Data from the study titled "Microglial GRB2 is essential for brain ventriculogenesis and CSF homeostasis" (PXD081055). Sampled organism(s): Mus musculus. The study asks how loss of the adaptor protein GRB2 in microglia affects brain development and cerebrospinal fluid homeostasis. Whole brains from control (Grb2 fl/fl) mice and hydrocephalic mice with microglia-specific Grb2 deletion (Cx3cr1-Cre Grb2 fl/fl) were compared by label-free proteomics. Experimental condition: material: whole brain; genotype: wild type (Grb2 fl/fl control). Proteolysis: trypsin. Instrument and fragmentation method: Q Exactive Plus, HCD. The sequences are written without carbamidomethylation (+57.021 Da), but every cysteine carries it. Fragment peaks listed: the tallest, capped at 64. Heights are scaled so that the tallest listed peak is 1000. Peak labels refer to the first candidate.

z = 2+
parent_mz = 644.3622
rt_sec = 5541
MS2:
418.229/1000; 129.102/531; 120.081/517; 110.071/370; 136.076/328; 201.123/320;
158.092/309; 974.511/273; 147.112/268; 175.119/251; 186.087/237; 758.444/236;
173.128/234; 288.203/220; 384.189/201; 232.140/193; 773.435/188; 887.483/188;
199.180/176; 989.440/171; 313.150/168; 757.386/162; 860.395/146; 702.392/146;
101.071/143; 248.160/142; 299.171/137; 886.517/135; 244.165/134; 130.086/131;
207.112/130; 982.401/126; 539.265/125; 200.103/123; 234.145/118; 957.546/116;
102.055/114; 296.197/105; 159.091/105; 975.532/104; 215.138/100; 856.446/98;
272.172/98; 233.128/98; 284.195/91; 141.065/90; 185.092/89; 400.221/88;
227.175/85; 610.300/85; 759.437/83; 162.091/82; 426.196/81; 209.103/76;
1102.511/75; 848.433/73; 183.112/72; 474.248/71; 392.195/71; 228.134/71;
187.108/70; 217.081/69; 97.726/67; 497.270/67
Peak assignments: 102.055 immonium E, 129.102 y1-H2O, 130.086 y1-NH3, 147.112 y1, 173.128 a2, 183.112 b2-H2O, 201.123 b2, 228.134 internal GGL, 234.145 y2, 284.195 internal GLI, 296.197 b3-H2O, 400.221 y4-H2O, 418.229 y4, 758.444 y8, 887.483 y9, 974.511 y10
Ranking:
* LSLSEGGLIPSSK (secure)
Modified residues: none; Formula: C56H98N14O20; Monoisotopic mass: 1286.7082 Da; Precursor mass error: +1.3 ppm; Intensity explained: 36%; Cleavages seen: 7 of 12; Taxon: Mus musculus; Observed mass: 1286.710 Da